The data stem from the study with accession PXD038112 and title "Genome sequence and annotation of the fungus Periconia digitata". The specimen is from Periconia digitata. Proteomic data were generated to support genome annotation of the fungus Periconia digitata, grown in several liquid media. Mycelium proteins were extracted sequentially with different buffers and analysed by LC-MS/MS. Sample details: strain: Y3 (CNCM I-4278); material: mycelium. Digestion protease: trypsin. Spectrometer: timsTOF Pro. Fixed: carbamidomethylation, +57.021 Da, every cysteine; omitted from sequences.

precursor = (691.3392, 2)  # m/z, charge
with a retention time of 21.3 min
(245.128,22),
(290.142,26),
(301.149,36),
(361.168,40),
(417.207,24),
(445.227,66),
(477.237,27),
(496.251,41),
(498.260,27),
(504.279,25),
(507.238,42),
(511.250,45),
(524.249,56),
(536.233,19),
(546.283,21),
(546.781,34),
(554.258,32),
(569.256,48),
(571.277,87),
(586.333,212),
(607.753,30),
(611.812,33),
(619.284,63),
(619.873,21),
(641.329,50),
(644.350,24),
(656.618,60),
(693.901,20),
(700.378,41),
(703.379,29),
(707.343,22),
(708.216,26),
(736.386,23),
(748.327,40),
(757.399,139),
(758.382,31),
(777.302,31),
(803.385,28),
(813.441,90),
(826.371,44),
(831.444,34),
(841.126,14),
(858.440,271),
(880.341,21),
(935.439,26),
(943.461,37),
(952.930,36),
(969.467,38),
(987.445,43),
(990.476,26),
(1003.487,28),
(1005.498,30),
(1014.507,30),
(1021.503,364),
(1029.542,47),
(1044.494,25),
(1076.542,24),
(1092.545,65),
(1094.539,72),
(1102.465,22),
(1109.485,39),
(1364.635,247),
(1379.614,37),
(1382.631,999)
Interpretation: AAFAYTGNPNLSR
Est. probability: 0.99
PTMs: none | Error: -10.7 ppm | Intensity explained: 29% | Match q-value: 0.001 | Protein: Carboxylesterase type B domain-containing protein (PDIGIT_LOCUS5802, A0A9W4UD30) | Position in protein: 286-298 | Protein's organism: Periconia digitata | Neutral mass: 1380.664 Da | Cleavage: one end was not made by the enzyme | Order not fixed by the main ion series: A1-F3, P9-R13
Peak assignments:
(245.128,22) "y2-NH3",
(290.142,26) "?",
(301.149,36) "?",
(361.168,40) "?",
(417.207,24) "?",
(445.227,66) "?",
(477.237,27) "?",
(496.251,41) "?",
(498.260,27) "?",
(504.279,25) "?",
(507.238,42) "?",
(511.250,45) "y9^2",
(524.249,56) "b5",
(536.233,19) "?",
(546.283,21) "?",
(546.781,34) "y10^2",
(554.258,32) "?",
(569.256,48) "?",
(571.277,87) "?",
(586.333,212) "y5",
(607.753,30) "?",
(611.812,33) "?",
(619.284,63) "?",
(619.873,21) "?",
(641.329,50) "?",
(644.350,24) "?",
(656.618,60) "?",
(693.901,20) "?",
(700.378,41) "y6",
(703.379,29) "?",
(707.343,22) "?",
(708.216,26) "?",
(736.386,23) "?",
(748.327,40) "?",
(757.399,139) "y7",
(758.382,31) "?",
(777.302,31) "?",
(803.385,28) "?",
(813.441,90) "?",
(826.371,44) "?",
(831.444,34) "?",
(841.126,14) "?",
(858.440,271) "y8",
(880.341,21) "?",
(935.439,26) "?",
(943.461,37) "?",
(952.930,36) "?",
(969.467,38) "?",
(987.445,43) "?",
(990.476,26) "?",
(1003.487,28) "y9-H2O",
(1005.498,30) "?",
(1014.507,30) "?",
(1021.503,364) "y9",
(1029.542,47) "?",
(1044.494,25) "?",
(1076.542,24) "?",
(1092.545,65) "y10",
(1094.539,72) "?",
(1102.465,22) "?",
(1109.485,39) "?",
(1364.635,247) "?",
(1379.614,37) "?",
(1382.631,999) "?"